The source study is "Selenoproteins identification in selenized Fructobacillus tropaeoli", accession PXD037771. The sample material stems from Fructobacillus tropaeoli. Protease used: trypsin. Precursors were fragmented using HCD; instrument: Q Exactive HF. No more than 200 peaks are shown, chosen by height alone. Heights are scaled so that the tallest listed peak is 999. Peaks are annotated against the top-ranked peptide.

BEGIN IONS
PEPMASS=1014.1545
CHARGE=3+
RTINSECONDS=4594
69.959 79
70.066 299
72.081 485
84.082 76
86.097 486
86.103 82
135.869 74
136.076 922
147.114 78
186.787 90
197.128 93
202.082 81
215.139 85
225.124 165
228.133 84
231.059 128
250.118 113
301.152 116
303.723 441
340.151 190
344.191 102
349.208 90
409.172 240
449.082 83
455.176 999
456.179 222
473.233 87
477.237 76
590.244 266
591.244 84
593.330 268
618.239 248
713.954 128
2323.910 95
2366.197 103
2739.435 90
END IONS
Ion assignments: immonium P 70.07; immonium V 72.08; immonium K-NH3 84.08; immonium L/I 86.10; immonium Y 136.08; y1 147.11; a2 197.13; int NS 202.08; int LT 215.14; b2 225.12; int NI 228.13; int DD 231.06; int VNS 301.15; b3 340.15; y3 349.21; b4 455.18; b4 13C 456.18; a5 590.24; a5 13C 591.24; y5 593.33; b5 618.24
Matches:
1. [-17.0265]-QLDDYLTSGNIVNSVNYPDINEPFTTK 90%